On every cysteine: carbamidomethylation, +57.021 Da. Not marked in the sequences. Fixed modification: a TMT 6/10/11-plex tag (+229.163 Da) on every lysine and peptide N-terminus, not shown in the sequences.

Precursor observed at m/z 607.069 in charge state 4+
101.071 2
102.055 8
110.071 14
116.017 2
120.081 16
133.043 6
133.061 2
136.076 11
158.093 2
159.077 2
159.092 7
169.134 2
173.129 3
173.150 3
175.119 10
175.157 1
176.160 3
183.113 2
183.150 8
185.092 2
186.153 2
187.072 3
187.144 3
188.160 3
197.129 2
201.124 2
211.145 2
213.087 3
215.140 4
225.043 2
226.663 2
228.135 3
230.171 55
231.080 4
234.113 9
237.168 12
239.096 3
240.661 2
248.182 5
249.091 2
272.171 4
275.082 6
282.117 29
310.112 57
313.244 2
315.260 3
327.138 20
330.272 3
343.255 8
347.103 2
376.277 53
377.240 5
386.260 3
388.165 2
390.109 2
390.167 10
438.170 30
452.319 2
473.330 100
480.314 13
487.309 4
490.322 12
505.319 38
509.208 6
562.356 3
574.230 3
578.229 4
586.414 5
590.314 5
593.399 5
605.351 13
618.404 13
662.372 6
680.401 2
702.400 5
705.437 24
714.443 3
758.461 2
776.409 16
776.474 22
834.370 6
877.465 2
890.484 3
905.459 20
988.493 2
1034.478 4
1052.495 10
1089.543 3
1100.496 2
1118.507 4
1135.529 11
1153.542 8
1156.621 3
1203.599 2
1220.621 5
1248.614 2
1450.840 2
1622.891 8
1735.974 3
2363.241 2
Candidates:
#1 FLDGNEM[+15.9949]TLADCNLLPK 0.99
Modifications: oxidation on M7 | Calculated monoisotopic mass: 2424.2435 Da | Bonds covered: 11 of 16 | Observed mass: 2424.247 Da
Annotated peaks:
mz,ion
102.055,immonium E
120.081,immonium F
133.043,immonium C(cam)
230.171,intact tag
237.168,y2(2+)
347.103,internal ADC
376.277,y1
377.240,b1
388.165,internal CNL
390.109,internal DCN
473.330,y2
490.322,b2
586.414,y3
605.351,b3
662.372,b4
776.409,b5
877.465,a6
905.459,b6
988.493,b7-CH4SO
1034.478,b7-H2O
1052.495,b7
1089.543,b8-CH4SO
1135.529,b8-H2O
1153.542,b8
1248.614,b9-H2O

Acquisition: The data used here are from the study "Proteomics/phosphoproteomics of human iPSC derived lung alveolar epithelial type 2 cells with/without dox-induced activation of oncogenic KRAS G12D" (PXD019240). Derived from Homo sapiens. Recorded for this sample: strain: iPSC line with NKX2-1 GFP and SFTPC tdTomato reporters; material: iPSC-derived alveolar epithelial type 2 cells; genotype: doxycycline-inducible KRAS G12D in AAVS1; extract: whole proteome; tmt mix: doxycycline vs vehicle. Cleaved with trypsin. Data were collected on Q Exactive HF-X. The software merged each recognised isotope cluster into one peak at charge 1.